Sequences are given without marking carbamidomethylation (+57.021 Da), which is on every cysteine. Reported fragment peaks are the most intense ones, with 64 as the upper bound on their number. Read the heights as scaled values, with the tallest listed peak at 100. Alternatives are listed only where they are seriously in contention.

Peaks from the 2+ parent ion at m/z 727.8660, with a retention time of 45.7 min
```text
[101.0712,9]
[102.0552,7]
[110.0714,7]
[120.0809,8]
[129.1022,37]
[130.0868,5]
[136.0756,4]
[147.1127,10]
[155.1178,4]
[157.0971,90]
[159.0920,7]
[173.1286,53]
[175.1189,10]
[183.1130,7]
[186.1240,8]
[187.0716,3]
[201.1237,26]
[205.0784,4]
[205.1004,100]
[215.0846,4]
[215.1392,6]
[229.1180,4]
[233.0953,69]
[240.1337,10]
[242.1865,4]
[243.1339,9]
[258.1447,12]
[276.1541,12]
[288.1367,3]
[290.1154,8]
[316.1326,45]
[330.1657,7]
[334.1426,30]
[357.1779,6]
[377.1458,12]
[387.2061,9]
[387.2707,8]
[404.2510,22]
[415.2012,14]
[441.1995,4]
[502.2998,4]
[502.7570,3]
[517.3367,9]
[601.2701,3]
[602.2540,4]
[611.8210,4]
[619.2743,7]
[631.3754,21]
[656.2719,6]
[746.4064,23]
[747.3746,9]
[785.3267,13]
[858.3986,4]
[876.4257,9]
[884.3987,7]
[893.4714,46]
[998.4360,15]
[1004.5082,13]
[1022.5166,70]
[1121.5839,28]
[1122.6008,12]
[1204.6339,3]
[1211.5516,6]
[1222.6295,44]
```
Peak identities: y1 147.1127 | y2 276.1541 | y3 404.2510 | y4 517.3367 | y5 631.3754 | y6 746.4064 | y7 893.4714 | y8 1022.5166 | y9 1121.5839 | y10 1222.6295 | y10++ 611.8210 | b2 233.0953 | b3 334.1426 | y1-H2O 129.1022 | y1-NH3 130.0868 | y2-H2O 258.1447 | y8-H2O 1004.5082 | y8-H2O++ 502.7570 | y10-H2O 1204.6339 | b2-H2O 215.0846 | b3-H2O 316.1326 | b4-H2O 415.2012 | a2 205.1004 | internal TV-CO 173.1286 | internal TV-H2O 183.1130 | internal TV 201.1237 | internal VE 229.1180 | internal LK 242.1865 | internal TVE 330.1657 | internal FDN 377.1458 | immonium E 102.0552 | immonium F 120.0809
Best match: TMTVEFDNLKEK
Match confidence: high
Mods: none; Calculated monoisotopic mass: 1453.7123 Da; Error: +3.5 ppm; Matched intensity: 71%; Bonds covered: 10 of 11; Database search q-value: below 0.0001; Stretches of unproven order: T1-M2

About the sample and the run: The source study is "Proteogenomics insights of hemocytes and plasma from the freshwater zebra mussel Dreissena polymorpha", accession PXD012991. Source organism: Dreissena polymorpha. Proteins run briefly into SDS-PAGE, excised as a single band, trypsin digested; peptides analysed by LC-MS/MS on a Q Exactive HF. The enzyme used for digestion was trypsin.